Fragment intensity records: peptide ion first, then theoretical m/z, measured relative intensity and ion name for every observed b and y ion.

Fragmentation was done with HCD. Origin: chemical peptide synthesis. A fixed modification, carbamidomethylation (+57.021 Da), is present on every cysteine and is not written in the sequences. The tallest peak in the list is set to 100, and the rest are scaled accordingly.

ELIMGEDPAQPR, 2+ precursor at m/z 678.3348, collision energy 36
(175.1190 14.64) "y1"|(243.1339 40.36) "b2"|(272.1717 17.02) "y2"|(356.2180 7.14) "b3"|(568.3202 100.00) "y5"
(683.3471 8.58) "y6"|(812.3897 5.46) "y7"|(869.4112 31.76) "y8"|(1000.4517 29.30) "y9"|(1113.5358 7.26) "y10"

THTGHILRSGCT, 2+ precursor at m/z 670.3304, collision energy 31
(239.1139 100.00) "b2"|(340.1616 24.67) "b3"|(472.2426 8.42) "y8^2"|(500.7533 2.61) "y9^2"|(534.2419 7.55) "b5"
(551.2771 16.75) "y10^2"|(580.2508 12.66) "y5"|(610.8013 29.57) "b11^2"|(619.8066 36.35) "y11^2"|(647.3260 8.72) "b6"
(693.3348 24.62) "y6"|(760.4100 8.59) "b7"|(806.4189 20.07) "y7"|(943.4778 17.92) "y8"|(1000.4993 62.11) "y9"
(1101.5470 79.64) "y10"

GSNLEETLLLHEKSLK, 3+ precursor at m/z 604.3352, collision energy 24
(145.0608 1.77) "b2"|(147.1128 1.64) "y1"|(259.1037 2.09) "b3"|(260.1969 0.40) "y2"|(372.1878 2.40) "b4"
(427.7584 0.47) "y7^2"|(484.3004 0.62) "y8^2"|(501.2303 0.76) "b5"|(540.8424 0.94) "y9^2"|(591.3663 2.70) "y10^2"
(604.3195 100.00) "b11^2"|(655.8876 10.86) "y11^2"|(720.4089 23.68) "y12^2"|(732.8883 0.41) "b13^2"|(741.4254 1.22) "y6"
(776.9509 8.68) "y13^2"|(833.9724 7.81) "y14^2"|(854.5094 0.49) "y7"

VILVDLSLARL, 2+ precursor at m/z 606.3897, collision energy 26
(132.1019 0.39) "y1"|(213.1598 100.00) "b2"|(288.2030 5.32) "y2"|(326.2438 52.88) "b3"|(359.2401 8.98) "y3"
(425.3122 8.83) "b4"|(443.7715 1.14) "y8^2"|(472.3242 9.84) "y4"|(500.3135 8.15) "y9^2"|(540.3392 7.86) "b5"
(540.8424 3.65) "b10^2"|(556.8555 1.94) "y10^2"|(559.3562 28.49) "y5"|(653.4232 2.38) "b6"|(672.4403 18.96) "y6"
(740.4553 0.92) "b7"|(787.4672 74.61) "y7"|(853.5393 0.21) "b8"|(886.5356 52.73) "y8"|(924.5764 0.36) "b9"
(999.6197 81.49) "y9"|(1080.6776 0.31) "b10"|(1112.7037 2.93) "y10"

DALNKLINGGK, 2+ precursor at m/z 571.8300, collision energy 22
(147.1128 10.85) "y1"|(187.0713 23.47) "b2"|(204.1343 7.26) "y2"|(261.1557 21.03) "y3"|(300.1554 25.88) "b3"
(375.1987 28.08) "y4"|(414.1983 15.25) "b4"|(422.2560 27.91) "y8^2"|(478.7980 68.55) "y9^2"|(488.2827 27.56) "y5"
(514.3166 100.00) "y10^2"|(542.2933 7.04) "b5"|(601.3668 48.83) "y6"|(655.3774 14.99) "b6"|(729.4617 21.42) "y7"
(768.4614 17.46) "b7"|(843.5047 39.45) "y8"|(882.5043 6.07) "b8"|(956.5887 5.56) "y9"|(996.5472 3.24) "b10"

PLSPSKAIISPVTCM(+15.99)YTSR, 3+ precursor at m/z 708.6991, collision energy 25
(175.1190 4.17) "y1"|(211.1441 39.18) "b2"|(262.1510 6.36) "y2"|(298.1761 37.50) "b3"|(337.1523 1.17) "y5^2"
(341.2001 2.60) "b7^2"|(363.1987 8.97) "y3"|(397.7422 10.05) "b8^2"|(417.1677 7.89) "y6^2"|(454.2842 8.95) "b9^2"
(467.6915 21.48) "y7^2"|(482.2609 2.53) "b5"|(497.8002 12.41) "b10^2"|(526.2620 11.83) "y4"|(546.3266 26.46) "b11^2"
(565.7521 100.00) "y9^2"|(595.8608 14.84) "b12^2"|(609.2681 34.16) "y10^2"|(610.3559 1.65) "b6"|(646.3846 4.53) "b13^2"
(665.8101 1.92) "y11^2"|(673.2974 14.56) "y5"|(681.3930 5.73) "b7"|(726.4000 1.58) "b14^2"|(794.4771 21.98) "b8"
(799.9177 1.37) "b15^2"|(821.9182 1.88) "y14^2"|(833.3281 29.91) "y6"|(865.4342 1.85) "y15^2"|(907.5612 29.27) "b9"
(913.9606 23.28) "y16^2"|(931.9731 1.59) "b17^2"|(934.3757 84.62) "y7"|(957.4766 57.18) "y17^2"|(975.4892 1.18) "b18^2"
(994.5931 42.33) "b10"|(1014.0186 10.05) "y18^2"|(1033.4441 17.76) "y8"|(1130.4969 54.83) "y9"|(1190.7144 10.44) "b12"
(1217.5289 33.08) "y10"|(1291.7620 1.95) "b13"|(1330.6130 10.73) "y11"|(1443.6970 3.15) "y12"|(1514.7341 2.88) "y13"

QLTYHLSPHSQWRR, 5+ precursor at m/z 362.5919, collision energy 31
(166.1137 2.58) "y2^2"|(175.1190 61.28) "y1"|(242.1499 3.05) "b2"|(259.1533 2.70) "y3^2"|(322.8387 16.81) "y7^3"
(366.6986 79.39) "y5^2"|(435.2281 100.00) "y6^2"|(435.2304 100.00) "y10^3"|(483.7545 52.34) "y7^2"|(527.2705 74.41) "y8^2"
(583.8125 75.73) "y9^2"|(643.3198 3.10) "b5"|(652.3420 19.67) "y10^2"|(732.3900 8.22) "y5"

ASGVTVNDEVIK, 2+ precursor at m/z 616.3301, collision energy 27
(147.1128 5.62) "y1"|(159.0764 8.58) "b2"|(216.0979 13.11) "b3"|(260.1969 4.58) "y2"|(315.1663 14.48) "b4"
(359.2653 2.55) "y3"|(408.7267 0.42) "y7^2"|(416.2140 4.80) "b5"|(459.2505 6.38) "y8^2"|(488.3079 3.06) "y4"
(508.7848 2.98) "y9^2"|(515.2824 1.79) "b6"|(537.2955 1.80) "y10^2"|(580.8115 2.31) "y11^2"|(603.3348 4.34) "y5"
(629.3253 0.38) "b7"|(717.3777 30.27) "y6"|(744.3522 0.38) "b8"|(816.4462 27.83) "y7"|(917.4938 100.00) "y8"
(972.4633 0.84) "b10"|(1016.5623 4.86) "y9"|(1073.5837 14.47) "y10"|(1085.5474 0.51) "b11"|(1160.6157 1.24) "y11"

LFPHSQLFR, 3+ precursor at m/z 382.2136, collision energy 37
(175.1190 29.61) "y1"|(261.1598 5.08) "b2"|(322.1874 7.21) "y2"|(394.2141 27.22) "y6^2"|(435.2714 11.02) "y3"
(442.7405 1.20) "y7^2"|(563.3300 19.73) "y4"|(650.3621 100.00) "y5"|(787.4210 24.63) "y6"|(884.4737 1.43) "y7"